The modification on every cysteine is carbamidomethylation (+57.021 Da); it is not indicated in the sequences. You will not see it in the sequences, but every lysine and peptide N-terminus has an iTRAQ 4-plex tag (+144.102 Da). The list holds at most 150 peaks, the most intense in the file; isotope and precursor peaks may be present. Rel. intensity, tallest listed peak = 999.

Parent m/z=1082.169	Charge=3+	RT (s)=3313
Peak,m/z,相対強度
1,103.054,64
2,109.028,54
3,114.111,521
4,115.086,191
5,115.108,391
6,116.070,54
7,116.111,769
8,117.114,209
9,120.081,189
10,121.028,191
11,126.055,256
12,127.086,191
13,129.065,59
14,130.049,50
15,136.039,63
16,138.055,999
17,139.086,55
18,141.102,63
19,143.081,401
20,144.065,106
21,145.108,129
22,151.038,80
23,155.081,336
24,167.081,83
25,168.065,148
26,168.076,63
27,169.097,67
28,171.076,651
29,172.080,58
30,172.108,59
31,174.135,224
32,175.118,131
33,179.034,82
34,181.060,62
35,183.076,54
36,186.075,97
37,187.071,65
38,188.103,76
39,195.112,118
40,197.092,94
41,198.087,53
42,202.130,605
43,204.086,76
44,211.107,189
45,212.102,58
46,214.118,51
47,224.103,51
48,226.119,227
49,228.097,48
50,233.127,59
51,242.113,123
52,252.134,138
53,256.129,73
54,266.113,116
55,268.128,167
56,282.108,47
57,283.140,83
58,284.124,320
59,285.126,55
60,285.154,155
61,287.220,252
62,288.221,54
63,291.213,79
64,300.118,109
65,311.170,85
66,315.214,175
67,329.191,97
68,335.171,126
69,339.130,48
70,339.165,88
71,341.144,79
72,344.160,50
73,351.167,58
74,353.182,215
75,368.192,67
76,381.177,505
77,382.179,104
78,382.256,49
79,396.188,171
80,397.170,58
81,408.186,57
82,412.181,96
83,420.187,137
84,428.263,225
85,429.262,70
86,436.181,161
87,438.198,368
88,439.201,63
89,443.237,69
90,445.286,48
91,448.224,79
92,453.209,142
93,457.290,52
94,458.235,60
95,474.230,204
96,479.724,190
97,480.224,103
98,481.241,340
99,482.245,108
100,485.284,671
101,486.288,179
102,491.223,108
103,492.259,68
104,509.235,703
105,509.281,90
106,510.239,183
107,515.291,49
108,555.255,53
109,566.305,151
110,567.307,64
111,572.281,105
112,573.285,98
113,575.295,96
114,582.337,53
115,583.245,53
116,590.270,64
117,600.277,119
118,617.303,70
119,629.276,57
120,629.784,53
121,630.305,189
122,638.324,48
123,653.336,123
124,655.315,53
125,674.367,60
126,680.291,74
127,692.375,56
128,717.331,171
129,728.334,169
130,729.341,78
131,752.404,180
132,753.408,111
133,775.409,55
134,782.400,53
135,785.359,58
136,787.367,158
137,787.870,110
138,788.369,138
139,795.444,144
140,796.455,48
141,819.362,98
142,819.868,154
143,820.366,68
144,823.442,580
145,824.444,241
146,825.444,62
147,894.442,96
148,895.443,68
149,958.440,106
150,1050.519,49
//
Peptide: GLP[+15.9949]GPP[+15.9949]GAP[+15.9949]GPQGFQGPPGEP[+15.9949]GEP[+15.9949]GASGPM[+15.9949]GPR
Certainty: 25%
Alternatives: GLP[+15.9949]GPP[+15.9949]GAP[+15.9949]GPQGFQGPPGEP[+15.9949]GEP[+15.9949]GASGP[+15.9949]MGPR 5%
Precursor neutral mass: 3243.485 Da
Peaks accounted for, taking the likeliest candidate: 175.12 -> y(1) | 329.19 -> y(3) | 630.31 -> y(6) | 717.33 -> y(7) | 958.44 -> y(10) | 479.72 -> y(10)^2 | 629.28 -> y(13)^2 | 819.36 -> y(17)^2 | 202.13 -> b(1) | 315.21 -> b(2) | 428.26 -> b(3) | 485.28 -> b(4) | 582.34 -> b(5) | 752.40 -> b(7) | 823.44 -> b(8) | 509.28 -> y(5)-64 | 566.31 -> y(6)-64 | 653.34 -> y(7)-64 | 894.44 -> y(10)-64 | 787.37 -> y(17)-64^2 | 174.14 -> a(1) | 287.22 -> a(2) | 457.29 -> a(4) | 795.44 -> a(8) | 242.11 -> internal P[+15.9949]GA | 252.13 -> internal GPP | 266.11 -> internal PGE-18 | 268.13 -> internal P[+15.9949]GP | 282.11 -> internal GEP[+15.9949]-18 | 283.14 -> internal GPQ | 284.12 -> internal PGE | 300.12 -> internal GEP[+15.9949] | 339.17 -> internal PP[+15.9949]GA | 381.18 -> internal P[+15.9949]GPP[+15.9949] | 396.19 -> internal P[+15.9949]GPQ | 397.17 -> internal PGEP[+15.9949] | 412.18 -> internal P[+15.9949]GAP[+15.9949]G | 438.20 -> internal P[+15.9949]GPP[+15.9949]G | 453.21 -> internal P[+15.9949]GPQG | 509.24 -> internal P[+15.9949]GPP[+15.9949]GA | 600.28 -> internal P[+15.9949]GPQGF | 120.08 -> immonium F | 145.11 -> whole tag | 114.11 -> tag reporter | 115.11 -> tag reporter | 116.11 -> tag reporter | 117.11 -> tag reporter | 285.13 -> internal PGE isotope | 288.22 -> a(2) isotope | 382.18 -> internal P[+15.9949]GPP[+15.9949] isotope | 429.26 -> b(3) isotope | 439.20 -> internal P[+15.9949]GPP[+15.9949]G isotope | 480.22 -> y(10)^2 isotope | 486.29 -> b(4) isotope | 510.24 -> internal P[+15.9949]GPP[+15.9949]GA isotope | 567.31 -> y(6)-64 isotope | 629.78 -> y(13)^2 isotope | 753.41 -> b(7) isotope | 787.87 -> y(17)-64^2 isotope | 788.37 -> y(17)-64^2 2nd isotope | 819.87 -> y(17)^2 isotope | 820.37 -> y(17)^2 2nd isotope | 824.44 -> b(8) isotope | 825.44 -> b(8) 2nd isotope | 895.44 -> y(10)-64 isotope

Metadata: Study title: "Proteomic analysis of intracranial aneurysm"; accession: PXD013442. Species sampled: Homo sapiens. Experimental condition: material: brain vessel tissue; groups in itraq mix: control and three intracranial aneurysm subgroups (pooled). The protein sample was treated with trypsin for digestion. Mass spectrometer LTQ Orbitrap, fragmentation HCD.